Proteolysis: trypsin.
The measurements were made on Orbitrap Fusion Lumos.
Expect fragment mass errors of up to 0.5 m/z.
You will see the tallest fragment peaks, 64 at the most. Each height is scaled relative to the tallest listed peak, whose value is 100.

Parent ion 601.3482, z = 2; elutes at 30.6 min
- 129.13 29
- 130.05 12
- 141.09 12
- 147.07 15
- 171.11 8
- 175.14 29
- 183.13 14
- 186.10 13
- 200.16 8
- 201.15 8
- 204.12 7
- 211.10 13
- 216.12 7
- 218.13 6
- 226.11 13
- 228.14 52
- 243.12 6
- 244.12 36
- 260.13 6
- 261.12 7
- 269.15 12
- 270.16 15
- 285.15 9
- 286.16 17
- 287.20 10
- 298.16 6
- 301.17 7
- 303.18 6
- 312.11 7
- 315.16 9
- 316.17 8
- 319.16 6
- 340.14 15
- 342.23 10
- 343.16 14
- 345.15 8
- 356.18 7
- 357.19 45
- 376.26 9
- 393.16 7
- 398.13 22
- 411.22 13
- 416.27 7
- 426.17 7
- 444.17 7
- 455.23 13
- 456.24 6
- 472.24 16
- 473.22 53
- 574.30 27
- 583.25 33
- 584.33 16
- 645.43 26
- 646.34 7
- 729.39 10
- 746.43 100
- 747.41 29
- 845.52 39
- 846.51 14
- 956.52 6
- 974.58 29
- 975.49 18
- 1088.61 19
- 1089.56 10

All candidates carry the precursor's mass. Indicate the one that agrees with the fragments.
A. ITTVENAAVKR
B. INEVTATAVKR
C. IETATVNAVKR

B, which is INEVTATAVKR. Totals of matched b and y ions: 7 for A, 14 for B and 6 for C.

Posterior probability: 99%
What each peak is: 175.14 -> y1 | 200.16 -> a2 | 211.10 -> b2-NH3 | 228.14 -> b2 | 285.15 -> y2-H2O | 286.16 -> y2-NH3 | 303.18 -> y2 | 340.14 -> b3-NH3 | 357.19 -> b3 | 455.23 -> y4-H2O | 473.22 -> y4 | 574.30 -> y5 | 645.43 -> y6 | 646.34 -> y6 iso1 | 729.39 -> b7 | 746.43 -> y7 | 747.41 -> y7 iso1 | 845.52 -> y8 | 846.51 -> y8 iso1 | 956.52 -> y9-H2O | 974.58 -> y9 | 975.49 -> y9 iso1 | 1088.61 -> y10 | 1089.56 -> y10 iso1